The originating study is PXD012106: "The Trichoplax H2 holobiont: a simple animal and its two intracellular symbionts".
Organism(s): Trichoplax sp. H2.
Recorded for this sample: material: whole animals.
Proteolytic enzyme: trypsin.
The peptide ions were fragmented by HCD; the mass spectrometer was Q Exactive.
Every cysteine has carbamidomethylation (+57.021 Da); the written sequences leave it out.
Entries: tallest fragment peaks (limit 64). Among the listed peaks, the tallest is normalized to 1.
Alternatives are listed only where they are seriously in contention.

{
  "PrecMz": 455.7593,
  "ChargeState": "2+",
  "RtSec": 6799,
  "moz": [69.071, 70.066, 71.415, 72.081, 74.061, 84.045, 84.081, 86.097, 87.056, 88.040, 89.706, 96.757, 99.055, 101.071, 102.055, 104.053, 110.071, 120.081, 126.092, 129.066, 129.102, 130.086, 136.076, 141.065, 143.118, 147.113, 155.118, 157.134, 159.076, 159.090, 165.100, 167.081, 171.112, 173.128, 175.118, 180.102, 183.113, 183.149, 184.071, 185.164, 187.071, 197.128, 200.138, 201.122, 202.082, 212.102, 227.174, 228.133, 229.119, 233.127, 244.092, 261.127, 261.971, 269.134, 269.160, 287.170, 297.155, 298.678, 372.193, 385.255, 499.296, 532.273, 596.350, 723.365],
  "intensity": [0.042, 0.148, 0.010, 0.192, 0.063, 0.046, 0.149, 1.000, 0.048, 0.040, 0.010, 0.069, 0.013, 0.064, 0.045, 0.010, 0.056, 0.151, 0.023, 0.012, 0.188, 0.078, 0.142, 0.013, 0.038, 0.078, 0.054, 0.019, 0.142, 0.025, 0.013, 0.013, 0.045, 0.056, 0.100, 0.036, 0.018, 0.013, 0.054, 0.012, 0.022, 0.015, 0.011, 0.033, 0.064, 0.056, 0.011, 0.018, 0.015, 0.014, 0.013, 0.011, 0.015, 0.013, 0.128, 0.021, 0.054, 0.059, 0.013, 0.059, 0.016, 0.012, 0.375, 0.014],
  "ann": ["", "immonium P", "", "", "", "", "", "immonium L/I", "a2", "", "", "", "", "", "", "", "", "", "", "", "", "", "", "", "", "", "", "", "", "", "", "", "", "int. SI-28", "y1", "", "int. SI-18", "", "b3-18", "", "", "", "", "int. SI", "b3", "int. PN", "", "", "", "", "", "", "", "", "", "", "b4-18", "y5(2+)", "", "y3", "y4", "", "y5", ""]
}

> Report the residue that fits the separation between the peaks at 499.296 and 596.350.
The gap is 97.054, which matches proline (P), residue mass 97.053.

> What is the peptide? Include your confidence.
GGSIPNPLR
Confidence in the match: 99%